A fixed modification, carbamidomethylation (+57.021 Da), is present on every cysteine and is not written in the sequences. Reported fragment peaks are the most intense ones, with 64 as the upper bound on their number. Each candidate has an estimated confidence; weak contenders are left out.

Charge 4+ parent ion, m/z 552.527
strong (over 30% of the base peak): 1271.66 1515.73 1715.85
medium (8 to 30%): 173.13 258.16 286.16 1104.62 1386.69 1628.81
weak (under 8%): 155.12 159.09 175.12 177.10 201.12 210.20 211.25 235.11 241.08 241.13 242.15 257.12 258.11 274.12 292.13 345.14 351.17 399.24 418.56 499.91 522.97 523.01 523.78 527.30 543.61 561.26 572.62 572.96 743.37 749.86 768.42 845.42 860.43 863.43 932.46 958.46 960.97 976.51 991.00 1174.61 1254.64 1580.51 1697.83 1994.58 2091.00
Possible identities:
* LSSGFSLEDPQTHSNRIYR	99%
Calculated mass: 2206.0767 Da | Explained intensity: 75% | Bond coverage: 9 of 18 | Species: Homo sapiens | Measured neutral mass: 2206.079 Da | Residues whose order the peaks leave open: L1-S2, S3-F5, T12-Y18
What each peak is: 173.13 = a2, 175.12 = y1, 201.12 = b2, 235.11 = FS internal, 274.12 = SGF-H2O internal, 292.13 = SGF internal, 523.78 = y8 2+, 543.61 = y13 3+, 561.26 = b6-H2O, 572.62 = y14 3+, 749.86 = y12-NH3 2+, 1174.61 = y9, 1254.64 = y10-NH3, 1271.66 = y10, 1386.69 = y11, 1515.73 = y12, 1628.81 = y13, 1697.83 = y14-H2O, 1715.85 = y14

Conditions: The specimen is from Homo sapiens. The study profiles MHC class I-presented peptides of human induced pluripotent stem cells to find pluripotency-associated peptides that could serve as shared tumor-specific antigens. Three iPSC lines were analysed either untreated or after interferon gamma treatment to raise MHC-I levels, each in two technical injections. Recorded for this sample: strain: Fibro-iPSC; material: cells; treatment: untreated; extract: MHC class I immunoprecipitation (W6/32). The samples were not digested with a protease. Tandem mass spectra were obtained on Q Exactive HF.